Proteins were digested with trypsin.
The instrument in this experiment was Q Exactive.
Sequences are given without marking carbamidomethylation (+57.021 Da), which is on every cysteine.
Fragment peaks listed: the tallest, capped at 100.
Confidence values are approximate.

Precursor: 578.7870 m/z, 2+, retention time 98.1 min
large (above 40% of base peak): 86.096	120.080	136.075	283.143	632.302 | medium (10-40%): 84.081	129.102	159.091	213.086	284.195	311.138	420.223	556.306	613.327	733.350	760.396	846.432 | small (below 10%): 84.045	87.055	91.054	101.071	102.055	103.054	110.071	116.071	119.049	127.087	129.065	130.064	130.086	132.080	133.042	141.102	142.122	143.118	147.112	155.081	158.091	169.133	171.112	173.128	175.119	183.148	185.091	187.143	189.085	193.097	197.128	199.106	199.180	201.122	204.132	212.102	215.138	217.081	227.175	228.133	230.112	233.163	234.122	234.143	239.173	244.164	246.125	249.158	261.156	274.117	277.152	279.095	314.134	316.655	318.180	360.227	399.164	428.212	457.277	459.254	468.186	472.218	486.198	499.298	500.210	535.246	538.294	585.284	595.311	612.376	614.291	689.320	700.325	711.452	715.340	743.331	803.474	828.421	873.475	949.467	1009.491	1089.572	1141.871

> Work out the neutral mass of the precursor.
1155.559 Da, obtained as 2 × (m/z − 1.00728).

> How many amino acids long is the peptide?
9 residues long.

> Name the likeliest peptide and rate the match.
  FYLTPDWSK [almost certain]

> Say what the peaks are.
147.112 (y(1)) | 234.143 (y(2)) | 420.223 (y(3)) | 535.246 (y(4)) | 632.302 (y(5)) | 316.655 (y(5) 2+) | 733.350 (y(6)) | 846.432 (y(7)) | 1009.491 (y(8)) | 311.138 (b(2)) | 129.102 (y(1)-H2O) | 130.086 (y(1)-NH3) | 614.291 (y(5)-H2O) | 715.340 (y(6)-H2O) | 828.421 (y(7)-H2O) | 283.143 (a(2)) | 171.112 (internal TP-CO) | 185.091 (internal PD-CO) | 187.143 (internal LT-CO) | 197.128 (internal LT-H2O) | 199.106 (internal TP) | 213.086 (internal PD) | 215.138 (internal LT) | 249.158 (internal YL-CO) | 274.117 (internal WS) | 277.152 (internal YL) | 314.134 (internal TPD) | 399.164 (internal PDW) | 486.198 (internal PDWS) | 500.210 (internal TPDW) | 84.081 (imm. K-NH3) | 86.096 (imm. L/I) | 120.080 (imm. F) | 136.075 (imm. Y) | 159.091 (imm. W)

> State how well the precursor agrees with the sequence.
Calculated m/z: 578.7873; error: -0.5 ppm.